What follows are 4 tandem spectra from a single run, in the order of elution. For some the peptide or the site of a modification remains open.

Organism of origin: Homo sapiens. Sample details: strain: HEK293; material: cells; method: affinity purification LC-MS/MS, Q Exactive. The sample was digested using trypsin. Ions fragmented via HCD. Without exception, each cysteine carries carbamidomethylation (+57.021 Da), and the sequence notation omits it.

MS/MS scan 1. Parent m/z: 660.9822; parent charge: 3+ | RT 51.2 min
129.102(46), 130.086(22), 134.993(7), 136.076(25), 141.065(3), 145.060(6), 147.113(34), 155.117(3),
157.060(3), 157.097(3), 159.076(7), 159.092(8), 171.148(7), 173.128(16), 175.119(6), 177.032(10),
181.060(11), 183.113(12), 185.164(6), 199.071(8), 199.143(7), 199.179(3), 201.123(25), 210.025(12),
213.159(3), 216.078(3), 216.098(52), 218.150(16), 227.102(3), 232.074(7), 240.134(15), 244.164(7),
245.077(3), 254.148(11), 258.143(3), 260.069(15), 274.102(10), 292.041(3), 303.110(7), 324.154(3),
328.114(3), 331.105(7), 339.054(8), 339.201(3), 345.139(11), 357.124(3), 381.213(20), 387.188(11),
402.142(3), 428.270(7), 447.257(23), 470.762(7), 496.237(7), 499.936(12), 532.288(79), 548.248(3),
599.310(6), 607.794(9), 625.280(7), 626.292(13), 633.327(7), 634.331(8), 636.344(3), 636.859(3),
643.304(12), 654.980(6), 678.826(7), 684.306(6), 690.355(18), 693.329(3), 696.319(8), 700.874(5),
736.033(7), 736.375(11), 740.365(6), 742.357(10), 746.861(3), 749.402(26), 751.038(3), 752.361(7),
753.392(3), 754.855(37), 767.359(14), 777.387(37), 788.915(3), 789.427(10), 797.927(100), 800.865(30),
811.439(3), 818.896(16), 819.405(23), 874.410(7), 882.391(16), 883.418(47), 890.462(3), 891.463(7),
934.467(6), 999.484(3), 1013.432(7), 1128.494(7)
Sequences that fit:
- SQEKPREIMDAAEDYAK (very strong)
What each peak is: 147.113 [y1], 218.150 [y2], 381.213 [y3], 496.237 [y4], 625.280 [y5], 696.319 [y6], 767.359 [y7], 882.391 [y8], 1013.432 [y9], 754.855 [y13 2+], 818.896 [y14 2+], 883.418 [y15 2+], 216.098 [b2], 345.139 [b3], 607.794 [b10 2+], 643.304 [b11 2+], 678.826 [b12 2+], 800.865 [b14 2+], 129.102 [y1-H2O], 130.086 [y1-NH3], 201.123 [y2-NH3], 874.410 [y15-H2O 2+], 199.071 [b2-NH3], 328.114 [b3-NH3], 654.980 [p-H2O 3+], 742.357 [internal PREIMD], 136.076 [imm Y]

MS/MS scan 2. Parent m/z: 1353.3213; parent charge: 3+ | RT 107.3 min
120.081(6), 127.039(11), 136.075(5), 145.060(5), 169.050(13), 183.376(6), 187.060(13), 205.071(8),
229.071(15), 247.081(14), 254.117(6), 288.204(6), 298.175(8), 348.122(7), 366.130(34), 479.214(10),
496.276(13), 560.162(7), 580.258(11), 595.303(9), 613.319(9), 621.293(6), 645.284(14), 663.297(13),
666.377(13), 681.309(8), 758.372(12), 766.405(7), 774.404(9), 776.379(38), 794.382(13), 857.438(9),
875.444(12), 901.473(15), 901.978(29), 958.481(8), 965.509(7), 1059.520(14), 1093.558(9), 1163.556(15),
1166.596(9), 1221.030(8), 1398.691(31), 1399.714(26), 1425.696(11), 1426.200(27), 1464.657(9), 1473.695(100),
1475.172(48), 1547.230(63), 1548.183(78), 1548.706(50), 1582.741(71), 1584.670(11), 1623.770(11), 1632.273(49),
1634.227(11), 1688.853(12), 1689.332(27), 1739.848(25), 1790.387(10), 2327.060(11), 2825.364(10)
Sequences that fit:
- YSDLTTLVAFPSSSVYPTKDEENNPLETEYGLSVYK with an M+1 precursor (strong)
What each peak is: 496.276 [y4], 666.377 [y6], 958.481 [y8], 1059.520 [y9], 1398.691 [y12], 1163.556 [y20 2+], 1473.695 [y26 2+], 1547.230 [y27 2+], 1582.741 [y28 2+], 1632.273 [y29 2+], 1688.853 [y30 2+], 366.130 [b3], 479.214 [b4], 580.258 [b5], 681.309 [b6], 794.382 [b7], 1623.770 [y29-NH3 2+], 348.122 [b3-H2O], 663.297 [b6-H2O], 776.379 [b7-H2O], 875.444 [b8-H2O], 1093.558 [b10-H2O], 1426.200 [b26-H2O 2+], 120.081 [imm F], 136.075 [imm Y]

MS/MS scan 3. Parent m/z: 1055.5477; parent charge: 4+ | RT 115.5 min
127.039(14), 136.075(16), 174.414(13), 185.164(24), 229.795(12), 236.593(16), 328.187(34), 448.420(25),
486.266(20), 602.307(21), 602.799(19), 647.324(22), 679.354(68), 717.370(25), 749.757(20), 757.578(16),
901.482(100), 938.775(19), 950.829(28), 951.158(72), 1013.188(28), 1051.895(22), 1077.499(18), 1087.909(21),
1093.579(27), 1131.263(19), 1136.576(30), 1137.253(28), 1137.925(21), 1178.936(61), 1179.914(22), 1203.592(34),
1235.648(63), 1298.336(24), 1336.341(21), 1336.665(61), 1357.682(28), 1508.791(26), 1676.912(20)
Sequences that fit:
- VLDWGLQEQLWPHMEALRPRPSVYIPEFIAANQSAR with an M+1 precursor (weak)
What each peak is: 717.370 [y7], 1203.592 [y11], 602.307 [y11 2+], 950.829 [y25 3+], 1178.936 [y30 3+], 1235.648 [y32 3+], 328.187 [b3], 185.164 [a2], 136.075 [imm Y], 951.158 [y25 3+ 13C]

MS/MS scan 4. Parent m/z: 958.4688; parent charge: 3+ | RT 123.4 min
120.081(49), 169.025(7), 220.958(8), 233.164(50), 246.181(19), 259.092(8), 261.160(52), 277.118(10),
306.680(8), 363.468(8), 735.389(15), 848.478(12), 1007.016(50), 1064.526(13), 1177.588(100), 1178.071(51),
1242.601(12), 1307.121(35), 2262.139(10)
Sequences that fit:
- LFEEPEDPSNRSFFSEIISSISDVK with an M+1 precursor (strong)
What each peak is: 246.181 [y2], 735.389 [y7], 848.478 [y8], 1007.016 [y18 2+], 1064.526 [y19 2+], 1177.588 [y21 2+], 261.160 [b2], 233.164 [a2], 259.092 [internal EE], 277.118 [internal FE], 120.081 [imm F]